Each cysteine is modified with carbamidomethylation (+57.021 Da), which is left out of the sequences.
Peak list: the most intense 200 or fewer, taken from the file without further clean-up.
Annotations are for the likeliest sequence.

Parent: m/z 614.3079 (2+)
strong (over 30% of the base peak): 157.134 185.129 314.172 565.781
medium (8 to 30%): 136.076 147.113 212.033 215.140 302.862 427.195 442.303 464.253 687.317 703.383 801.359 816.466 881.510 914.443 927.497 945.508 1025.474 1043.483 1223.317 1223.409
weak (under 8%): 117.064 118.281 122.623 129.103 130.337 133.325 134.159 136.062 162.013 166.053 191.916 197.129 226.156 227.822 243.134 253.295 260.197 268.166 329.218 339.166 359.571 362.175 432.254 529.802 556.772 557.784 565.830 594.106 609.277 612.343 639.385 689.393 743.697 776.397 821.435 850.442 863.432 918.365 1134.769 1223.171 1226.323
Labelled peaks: 157.134 [a2] | 185.129 [b2] | 314.172 [b3] | 945.508 [y8-H3PO4] | 816.466 [y7-H3PO4] | 801.359 [y6] | 703.383 [y6-H3PO4] | 914.443 [y7] | 1043.483 [y8] | 147.113 [y1] | 1025.474 [y8-H2O] | 215.140 [LE-CO internal] | 442.303 [y4-H3PO4] | 687.317 [y5] | 427.195 [y3] | 129.103 [y1-H2O] | 260.197 [y2] | 850.442 [y7-CH4SO] | 243.134 [LE internal] | 329.218 [y3-H3PO4] | 529.802 [y9-H3PO4 2+]
Ranked matches:
* ALELNM[+15.9949]LS[+79.9663]LK | 0.99
Chemical formula: C50H91N12O19PS
Calculated mass: 1226.5982 Da
Intensity explained: 56%
Bond coverage: 7 of 9
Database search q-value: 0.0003
Protein match: Phosphoserine aminotransferase (PSAT1, Q9Y617)
Protein positions: 324-333
Protein's organism: Homo sapiens
Residues whose order the peaks leave open: A1-L2, M6-L7

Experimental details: The sample under study is from Homo sapiens. Experimental condition: material: brain tissue, entorhinal cortex; clinical group: Alzheimer's disease (Braak stage III-IV); extract: Fe(III)-IMAC phosphopeptide enrichment. The proteins underwent trypsin digestion. The spectra come from Q Exactive HF, and fragmentation was by HCD.